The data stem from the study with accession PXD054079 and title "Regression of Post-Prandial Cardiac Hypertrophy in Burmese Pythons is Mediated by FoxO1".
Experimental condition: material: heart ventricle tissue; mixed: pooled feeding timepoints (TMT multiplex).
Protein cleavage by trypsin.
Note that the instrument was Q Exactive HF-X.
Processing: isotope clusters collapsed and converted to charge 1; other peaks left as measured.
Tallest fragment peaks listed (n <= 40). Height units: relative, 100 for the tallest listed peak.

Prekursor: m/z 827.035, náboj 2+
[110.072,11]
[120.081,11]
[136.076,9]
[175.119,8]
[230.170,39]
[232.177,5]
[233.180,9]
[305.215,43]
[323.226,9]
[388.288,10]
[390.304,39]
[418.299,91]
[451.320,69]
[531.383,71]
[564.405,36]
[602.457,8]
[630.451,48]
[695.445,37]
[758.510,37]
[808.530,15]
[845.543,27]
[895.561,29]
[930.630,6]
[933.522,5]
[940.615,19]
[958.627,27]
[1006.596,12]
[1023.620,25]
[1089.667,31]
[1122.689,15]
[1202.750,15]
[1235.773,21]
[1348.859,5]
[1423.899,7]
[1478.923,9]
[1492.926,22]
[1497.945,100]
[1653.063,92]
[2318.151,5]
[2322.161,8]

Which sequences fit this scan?
[+304.2071]-ILVQSLMLK[+304.2071]
How sure: very high
Other candidates: none close

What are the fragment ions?
305.215 is intact tag, 390.304 is a(1), 418.299 is b(1), 451.320 is y(1), 531.383 is b(2), 564.405 is y(2), 602.457 is a(3), 630.451 is b(3), 695.445 is y(3), 758.510 is b(4), 808.530 is y(4), 845.543 is b(5), 895.561 is y(5), 930.630 is a(6), 940.615 is b(6)-H2O, 958.627 is b(6), 1006.596 is y(6)-NH3, 1023.620 is y(6), 1089.667 is b(7), 1122.689 is y(7), 1202.750 is b(8), 1235.773 is y(8), 1653.063 is p